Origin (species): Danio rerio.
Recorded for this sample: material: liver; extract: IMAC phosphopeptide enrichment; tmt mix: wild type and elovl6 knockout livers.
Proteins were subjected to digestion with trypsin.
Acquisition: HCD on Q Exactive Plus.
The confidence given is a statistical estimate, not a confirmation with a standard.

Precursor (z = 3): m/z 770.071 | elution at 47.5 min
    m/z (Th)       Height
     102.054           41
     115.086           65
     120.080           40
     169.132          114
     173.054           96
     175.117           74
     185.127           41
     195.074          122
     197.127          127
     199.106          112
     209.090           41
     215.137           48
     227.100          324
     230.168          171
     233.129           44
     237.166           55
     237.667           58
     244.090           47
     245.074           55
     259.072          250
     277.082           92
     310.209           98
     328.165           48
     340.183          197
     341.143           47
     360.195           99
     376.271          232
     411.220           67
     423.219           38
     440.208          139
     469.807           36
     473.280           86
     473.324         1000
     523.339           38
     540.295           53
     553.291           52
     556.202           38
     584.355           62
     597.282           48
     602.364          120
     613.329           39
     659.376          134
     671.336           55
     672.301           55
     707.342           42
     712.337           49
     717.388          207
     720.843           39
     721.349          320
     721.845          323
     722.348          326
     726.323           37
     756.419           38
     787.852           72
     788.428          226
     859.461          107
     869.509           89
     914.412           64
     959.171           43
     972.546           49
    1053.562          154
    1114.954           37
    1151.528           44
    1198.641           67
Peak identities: y2 = 473.324 | y1 = 376.271 | y5 = 788.428 | y4 = 717.388 | internal PEL = 340.183 | cleaved tag = 230.168 | b5 = 440.208 | y3 = 602.364 | y6 = 859.461 | internal PVI = 310.209 | b2 = 173.054 | internal PELA = 411.220 | y9 = 1198.641 | b9 = 914.412 | y3-18 = 584.355 | internal PVITEM = 671.336 | y2^2+ = 237.166 | internal PVITE = 540.295 | b6 = 553.291 | y7 = 972.546 | internal PELAAD = 597.282 | internal MPV = 328.165 | b3 = 244.090 | b4 = 341.143 | imm(E) = 102.054 | internal PVPE = 423.219
Plausible peptides:
* DGAPVITEMPVPELAADEPK[TMT6plex]: 0.99
Modified residues: a TMT 6/10/11-plex tag on K20
Chemical formula: C99[13C]4H167N22[15N]O34S
Bond coverage: 14 of 19
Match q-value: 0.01
From protein: Eukaryotic translation initiation factor 4 gamma 1a isoform X1 (eif4g1a, A0A8M3B020)
Location: 453-472
Organism: Danio rerio